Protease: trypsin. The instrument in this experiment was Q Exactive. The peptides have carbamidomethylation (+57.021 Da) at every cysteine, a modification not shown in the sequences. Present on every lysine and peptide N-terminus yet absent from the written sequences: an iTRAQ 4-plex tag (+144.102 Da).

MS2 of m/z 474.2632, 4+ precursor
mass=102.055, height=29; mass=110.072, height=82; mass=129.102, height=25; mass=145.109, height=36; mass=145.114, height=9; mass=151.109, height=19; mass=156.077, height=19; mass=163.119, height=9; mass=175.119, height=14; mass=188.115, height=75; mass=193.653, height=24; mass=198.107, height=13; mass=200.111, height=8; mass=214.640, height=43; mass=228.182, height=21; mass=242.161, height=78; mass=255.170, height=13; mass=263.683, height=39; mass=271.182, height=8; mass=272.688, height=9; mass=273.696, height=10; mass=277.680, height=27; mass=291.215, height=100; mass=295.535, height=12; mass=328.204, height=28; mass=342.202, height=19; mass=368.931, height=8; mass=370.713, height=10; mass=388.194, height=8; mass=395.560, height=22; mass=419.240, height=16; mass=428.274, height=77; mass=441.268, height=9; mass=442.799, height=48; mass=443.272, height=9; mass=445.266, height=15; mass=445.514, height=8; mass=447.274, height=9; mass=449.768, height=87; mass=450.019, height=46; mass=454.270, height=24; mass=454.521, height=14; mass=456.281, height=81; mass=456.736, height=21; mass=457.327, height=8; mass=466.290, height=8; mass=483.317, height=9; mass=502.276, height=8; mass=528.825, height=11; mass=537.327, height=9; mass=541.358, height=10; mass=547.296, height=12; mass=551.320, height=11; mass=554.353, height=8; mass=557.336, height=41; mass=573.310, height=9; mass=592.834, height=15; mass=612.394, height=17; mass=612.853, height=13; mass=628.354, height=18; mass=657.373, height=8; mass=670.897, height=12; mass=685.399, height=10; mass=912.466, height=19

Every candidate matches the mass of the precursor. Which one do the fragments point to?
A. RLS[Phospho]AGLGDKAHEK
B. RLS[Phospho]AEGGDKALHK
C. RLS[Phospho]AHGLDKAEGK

B, i.e. RLS[Phospho]AEGGDKALHK. Matched b and y ions by option: 4 for A, 12 for B and 3 for C.

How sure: confident, 99%
Peaks accounted for:
* 102.055 = immonium E
* 110.072 = immonium H
* 145.109 = intact tag
* 151.109 = b(1)++
* 214.640 = y(2)++
* 242.161 = b(3)-H3PO4++
* 271.182 = y(3)++
* 277.680 = b(4)-H3PO4++
* 291.215 = y(1)
* 295.535 = y(5)+++
* 342.202 = b(5)-H3PO4++
* 370.713 = b(6)-H3PO4++
* 428.274 = y(2)
* 442.799 = y(5)++
* 449.768 = precursor-H3PO4++++
* 450.019 = precursor-H3PO4++++ iso1
* 456.736 = b(8)-H3PO4++
* 457.327 = internal-KAL
* 483.317 = b(3)-H3PO4
* 502.276 = internal-GGDK
* 528.825 = y(7)++
* 541.358 = y(3)
* 554.353 = b(4)-H3PO4
* 557.336 = y(8)++
* 592.834 = b(9)-H3PO4++
* 612.394 = y(4)
* 612.853 = y(9)-H2O++
* 628.354 = b(10)-H3PO4++
* 657.373 = y(10)++
* 912.466 = b(8)-H3PO4